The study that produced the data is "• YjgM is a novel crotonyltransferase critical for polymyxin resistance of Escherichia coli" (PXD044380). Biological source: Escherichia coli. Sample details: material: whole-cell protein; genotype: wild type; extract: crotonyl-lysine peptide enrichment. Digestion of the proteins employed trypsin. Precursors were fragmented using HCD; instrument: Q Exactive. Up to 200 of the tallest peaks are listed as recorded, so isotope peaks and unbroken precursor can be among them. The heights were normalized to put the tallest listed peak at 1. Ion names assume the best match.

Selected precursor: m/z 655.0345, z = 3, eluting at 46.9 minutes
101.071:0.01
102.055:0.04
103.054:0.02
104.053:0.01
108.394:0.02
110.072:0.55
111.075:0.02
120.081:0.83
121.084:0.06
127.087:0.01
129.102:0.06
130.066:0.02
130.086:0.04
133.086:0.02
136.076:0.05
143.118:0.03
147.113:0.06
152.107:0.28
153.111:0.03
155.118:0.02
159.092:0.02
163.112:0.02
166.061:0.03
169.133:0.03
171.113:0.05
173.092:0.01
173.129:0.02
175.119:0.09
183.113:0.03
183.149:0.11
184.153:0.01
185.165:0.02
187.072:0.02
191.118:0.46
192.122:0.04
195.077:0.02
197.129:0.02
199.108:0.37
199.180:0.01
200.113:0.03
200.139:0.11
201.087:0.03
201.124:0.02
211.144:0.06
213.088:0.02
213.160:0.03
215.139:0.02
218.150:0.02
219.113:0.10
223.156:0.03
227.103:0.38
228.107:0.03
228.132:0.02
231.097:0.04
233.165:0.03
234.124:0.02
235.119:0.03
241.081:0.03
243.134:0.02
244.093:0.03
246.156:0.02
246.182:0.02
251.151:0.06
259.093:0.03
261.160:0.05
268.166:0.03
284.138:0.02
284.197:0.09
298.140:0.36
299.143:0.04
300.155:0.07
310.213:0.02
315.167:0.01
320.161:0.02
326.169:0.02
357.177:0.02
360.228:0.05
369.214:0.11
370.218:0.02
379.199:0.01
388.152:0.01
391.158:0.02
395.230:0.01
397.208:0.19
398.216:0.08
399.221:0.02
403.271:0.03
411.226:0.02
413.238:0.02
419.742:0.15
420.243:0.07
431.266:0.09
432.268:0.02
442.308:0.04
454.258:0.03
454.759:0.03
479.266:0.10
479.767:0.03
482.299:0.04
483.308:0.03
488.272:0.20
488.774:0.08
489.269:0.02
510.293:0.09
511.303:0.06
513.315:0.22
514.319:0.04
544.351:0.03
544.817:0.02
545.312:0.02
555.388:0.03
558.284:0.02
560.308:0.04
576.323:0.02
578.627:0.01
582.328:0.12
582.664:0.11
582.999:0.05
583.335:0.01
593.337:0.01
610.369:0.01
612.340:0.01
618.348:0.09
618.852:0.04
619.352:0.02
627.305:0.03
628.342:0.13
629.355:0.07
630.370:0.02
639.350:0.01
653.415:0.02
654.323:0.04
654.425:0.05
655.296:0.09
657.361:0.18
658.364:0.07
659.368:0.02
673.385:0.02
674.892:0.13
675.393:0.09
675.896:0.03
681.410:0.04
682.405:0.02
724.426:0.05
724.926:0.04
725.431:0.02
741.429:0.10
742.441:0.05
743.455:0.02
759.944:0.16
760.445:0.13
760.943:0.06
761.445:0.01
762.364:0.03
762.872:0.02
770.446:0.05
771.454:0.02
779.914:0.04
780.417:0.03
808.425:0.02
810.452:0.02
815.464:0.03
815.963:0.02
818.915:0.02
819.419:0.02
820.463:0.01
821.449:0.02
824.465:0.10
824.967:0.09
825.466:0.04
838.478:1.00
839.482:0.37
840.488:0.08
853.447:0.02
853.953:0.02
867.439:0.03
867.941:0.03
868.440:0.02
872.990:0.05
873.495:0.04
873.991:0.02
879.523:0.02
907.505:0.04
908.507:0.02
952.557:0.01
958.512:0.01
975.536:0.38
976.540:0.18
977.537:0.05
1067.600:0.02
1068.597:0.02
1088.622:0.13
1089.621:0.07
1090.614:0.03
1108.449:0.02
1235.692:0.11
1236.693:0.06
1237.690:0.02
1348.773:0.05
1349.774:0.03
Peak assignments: 175.119 [y(1)+ +R] | 246.156 [y(2)+ +A] | 513.315 [y(4)+ +AK[Crotonyl]] | 628.342 [y(5)+ +D] | 741.429 [y(6)+ +L] | 838.478 [y(7)+ +P] | 419.742 [y(7)++] | 975.536 [y(8)+ +H] | 488.272 [y(8)++] | 1088.622 [y(9)+ +I] | 544.817 [y(9)++] | 1235.692 [y(10)+ +F] | 618.348 [y(10)++] | 1348.773 [y(11)+ +L] | 674.892 [y(11)++] | 724.426 [y(12)++ +V] | 759.944 [y(13)++ +A] | 824.465 [y(14)++ +E] | 872.990 [y(15)++ +P] | 582.328 [y(15)+++] | 219.113 [b(2)+ +AF] | 820.463 [y(7)-H2O+] | 821.449 [y(7)-NH3+] | 411.226 [y(7)-NH3++] | 958.512 [y(8)-NH3+] | 479.266 [y(8)-H2O++] | 815.464 [y(14)-H2O++] | 191.118 [a(2)+] | 143.118 [internal AV-CO] | 171.113 [internal AV] | 173.092 [internal EA-CO] | 183.149 [internal PL-CO] | 185.165 [internal VL-CO] | 187.072 [internal DA] | 199.108 [internal PE-CO] | 201.087 [internal EA] | 211.144 [internal PL] | 213.160 [internal VL] | 223.156 [internal IH-CO] | 227.103 [internal PE] | 233.165 [internal LF-CO] | 235.119 [internal HP] | 251.151 [internal IH] | 261.160 [internal LF] | 268.166 [internal AK[Crotonyl]] | 284.197 [internal AVL] | 298.140 [internal PEA] | 300.155 [internal EAV] | 326.169 [internal PLD] | 360.228 [internal VLF] | 397.208 [internal PEAV] | 398.216 [internal FIH] | 413.238 [internal EAVL] | 431.266 [internal AVLF] | 510.293 [internal PEAVL] | 511.303 [internal LFIH] | 657.361 [internal PEAVLF] | 102.055 [immonium E] | 110.072 [immonium H] | 120.081 [immonium F] | 111.075 [immonium H M+1] | 121.084 [immonium F M+1] | 184.153 [internal PL-CO M+1] | 192.122 [a(2)+ M+1] | 200.113 [internal PE-CO M+1] | 228.107 [internal PE M+1] | 299.143 [internal PEA M+1] | 399.221 [internal FIH M+1] | 420.243 [y(7)++ M+1] | 432.268 [internal AVLF M+1] | 479.767 [y(8)-H2O++ M+1] | 488.774 [y(8)++ M+1] | 514.319 [y(4)+ M+1] | 582.664 [y(15)+++ M+1] | 582.999 [y(15)+++ M+2] | 583.335 [y(15)+++ M+3] | 618.852 [y(10)++ M+1] | 619.352 [y(10)++ M+2] | 658.364 [internal PEAVLF M+1] | 659.368 [internal PEAVLF M+2] | 675.393 [y(11)++ M+1] | 675.896 [y(11)++ M+2] | 724.926 [y(12)++ M+1] | 725.431 [y(12)++ M+2] | 760.445 [y(13)++ M+1] | 760.943 [y(13)++ M+2] | 761.445 [y(13)++ M+3] | 815.963 [y(14)-H2O++ M+1] | 824.967 [y(14)++ M+1] | 825.466 [y(14)++ M+2] | 839.482 [y(7)+ M+1] | 840.488 [y(7)+ M+2] | 873.495 [y(15)++ M+1] | 873.991 [y(15)++ M+2] | 976.540 [y(8)+ M+1] | 977.537 [y(8)+ M+2] | 1089.621 [y(9)+ M+1] | 1236.693 [y(10)+ M+1] | 1237.690 [y(10)+ M+2] | 1349.774 [y(11)+ M+1]
Potential peptides:
#1 AFPEAVLFIHPLDAK[Crotonyl]AR | 99%
Monoisotopic mass: 1962.0727 Da; Explained intensity: 78%; Backbone bonds with an ion: 14 of 16